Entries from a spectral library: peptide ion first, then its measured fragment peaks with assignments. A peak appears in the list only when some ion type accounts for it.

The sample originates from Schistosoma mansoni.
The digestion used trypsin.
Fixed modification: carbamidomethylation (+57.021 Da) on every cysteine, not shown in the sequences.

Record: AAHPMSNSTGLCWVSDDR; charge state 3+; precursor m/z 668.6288
(158.092, 53) "y1-17"
(159.092, 415) "immonium W"
(175.119, 407) "y1"
(235.119, 37) "int HP"
(262.130, 53) "b3-18"
(273.119, 68) "y2-17"
(280.141, 216) "b3"
(290.146, 745) "y2"
(319.122, 173) "int CW-28"
(331.144, 26) "int GLC"
(347.118, 119) "int CW"
(405.172, 81) "y3"
(430.176, 43) "int PMSN"
(446.187, 17) "int CWV"
(475.177, 23) "y4-17"
(492.205, 644) "y4"
(508.235, 82) "b5"
(573.262, 39) "y5-18"
(574.249, 19) "y5-17"
(591.274, 839) "y5"
(595.266, 51) "b6"
(691.296, 71) "b7-18"
(709.308, 138) "b7"
(759.347, 16) "y6-18"
(760.328, 18) "y6-17"
(777.353, 999) "y6"
(796.342, 97) "b8"
(879.379, 73) "b9-18"
(897.391, 40) "b9"
(919.373, 51) "y7-18"
(920.363, 58) "y7-17"
(926.416, 18) "a10"
(936.397, 117) "b10-18"
(937.384, 947) "y7"
(954.410, 645) "b10"
(1039.496, 90) "a11"
(1050.473, 90) "y8"
(1067.490, 304) "b11"
(1107.491, 230) "y9"
(1199.525, 18) "a12"
(1208.533, 29) "y10"
(1227.522, 161) "b12"
Certainty: confident

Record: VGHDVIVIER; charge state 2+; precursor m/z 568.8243
(84.045, 102) "immonium E-18"
(86.097, 679) "immonium L/I"
(102.056, 74) "immonium E"
(110.071, 603) "immonium H"
(112.087, 32) "immonium R-17"
(129.102, 152) "a2"
(158.093, 50) "y1-17"
(175.119, 288) "y1"
(185.165, 29) "int VI-28"
(195.088, 95) "int GH"
(213.160, 30) "int VI"
(253.093, 120) "int HD"
(294.157, 122) "b3"
(304.162, 59) "y2"
(310.115, 53) "int GHD"
(400.219, 35) "y3-17"
(409.183, 188) "b4"
(508.251, 58) "b5"
(516.316, 200) "y4"
(519.289, 34) "y9^2"
(629.399, 379) "y5"
(728.468, 606) "y6"
(843.492, 999) "y7"
Certainty: confident

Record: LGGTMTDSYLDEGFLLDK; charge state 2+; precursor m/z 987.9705
(136.075, 273) "immonium Y"
(143.118, 81) "a2"
(147.113, 268) "y1"
(171.113, 175) "b2"
(205.100, 114) "int TM-28"
(216.099, 286) "int GGT"
(228.135, 180) "b3"
(233.095, 105) "int TM"
(262.140, 443) "y2"
(301.187, 88) "a4"
(311.172, 324) "b4-18"
(329.182, 85) "b4"
(375.223, 390) "y3"
(449.167, 114) "int TMTD"
(488.308, 549) "y4"
(543.259, 76) "b6-18"
(635.379, 124) "y5"
(692.396, 467) "y6"
(803.433, 86) "y7-18"
(821.440, 367) "y7"
(918.466, 954) "y8-18"
(936.469, 669) "y8"
(1031.546, 606) "y9-18"
(1049.552, 569) "y9"
(1212.620, 117) "y10"
(1299.646, 999) "y11"
(1414.668, 415) "y12"
(1515.732, 576) "y13"
(1646.764, 94) "y14"
Certainty: confident